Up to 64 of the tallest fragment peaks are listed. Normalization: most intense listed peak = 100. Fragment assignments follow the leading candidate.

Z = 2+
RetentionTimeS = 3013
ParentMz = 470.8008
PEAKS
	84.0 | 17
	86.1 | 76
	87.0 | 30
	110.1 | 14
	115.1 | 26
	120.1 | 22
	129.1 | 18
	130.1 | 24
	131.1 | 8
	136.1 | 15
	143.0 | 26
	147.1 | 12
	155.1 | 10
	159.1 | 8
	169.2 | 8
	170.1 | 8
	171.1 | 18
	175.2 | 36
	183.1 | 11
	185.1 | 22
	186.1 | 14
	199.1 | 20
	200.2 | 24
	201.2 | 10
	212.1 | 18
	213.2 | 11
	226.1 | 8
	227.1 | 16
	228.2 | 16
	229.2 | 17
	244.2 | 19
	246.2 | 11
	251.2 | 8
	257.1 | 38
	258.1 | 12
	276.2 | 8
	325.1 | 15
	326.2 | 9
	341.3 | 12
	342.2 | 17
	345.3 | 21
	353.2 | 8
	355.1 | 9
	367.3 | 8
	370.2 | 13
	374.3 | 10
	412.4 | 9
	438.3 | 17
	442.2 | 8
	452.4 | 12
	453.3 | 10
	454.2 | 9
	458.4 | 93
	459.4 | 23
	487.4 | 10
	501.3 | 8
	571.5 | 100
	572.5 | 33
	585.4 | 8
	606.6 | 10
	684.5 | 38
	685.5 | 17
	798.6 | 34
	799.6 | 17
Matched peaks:
y1+ +R	175.2
y2+ +A	246.2
y3+ +V	345.3
y4+ +L	458.4
y5+ +L	571.5
y6+ +L	684.5
y7+ +N	798.6
b2+ +AA	143.0
b3+ +N	257.1
b4+ +L	370.2
y2-H2O+	228.2
b4-NH3+	353.2
a2+	115.1
a3+ or y2-NH3+	229.2
imm(L/I)	86.1
y4+ isotope	459.4
y5+ isotope	572.5
y6+ isotope	685.5
y7+ isotope	799.6
Peptide candidates:
  AANLLLVAR | secure, 99%
Modifications: none
Monoisotopic mass: 939.5866 Da
Share of listed intensity explained: 52%
Backbone bonds with an ion: 7 of 8
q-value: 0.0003
Species: Toxoplasma gondii
Observed mass: 939.587 Da

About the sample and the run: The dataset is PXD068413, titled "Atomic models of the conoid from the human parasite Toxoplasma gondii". Organism: Toxoplasma gondii. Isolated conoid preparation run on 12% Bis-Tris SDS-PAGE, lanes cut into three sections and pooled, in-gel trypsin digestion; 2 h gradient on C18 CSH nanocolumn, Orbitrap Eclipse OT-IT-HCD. For digestion, trypsin was used. Measured on Orbitrap Eclipse. Expect fragment mass errors of up to 0.5 m/z.